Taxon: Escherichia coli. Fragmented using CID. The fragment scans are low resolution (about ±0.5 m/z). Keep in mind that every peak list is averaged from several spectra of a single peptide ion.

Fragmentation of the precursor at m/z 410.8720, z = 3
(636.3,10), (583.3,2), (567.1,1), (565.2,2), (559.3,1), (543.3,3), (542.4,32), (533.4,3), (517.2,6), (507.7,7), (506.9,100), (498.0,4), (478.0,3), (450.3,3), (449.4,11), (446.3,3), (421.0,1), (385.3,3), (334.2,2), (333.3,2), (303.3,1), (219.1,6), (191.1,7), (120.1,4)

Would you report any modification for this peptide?
Modifications to report: none.

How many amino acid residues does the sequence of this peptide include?
11 amino acid residues.

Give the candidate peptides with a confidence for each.
FADGAWHLGTR (prob. 0.99)

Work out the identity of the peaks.
* 446.3 = y4+
* 583.3 = y5+
* 385.3 = y6++
* 449.4 = y8++
* 506.9 = y9++
* 542.4 = y10++
* 219.1 = b2+
* 533.4 = y10-H2O++
* 191.1 = a2+

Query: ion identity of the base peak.
m/z 506.9, ion y9++, the last 9 residues (DGAWHLGTR), charge 2+.

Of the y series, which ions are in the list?
y4, y5, y6, y8, y9 and y10.

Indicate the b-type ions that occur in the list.
b2.

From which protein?
Probable phospholipid transport protein YdbH (ydbH, P52645), residues 641 to 651.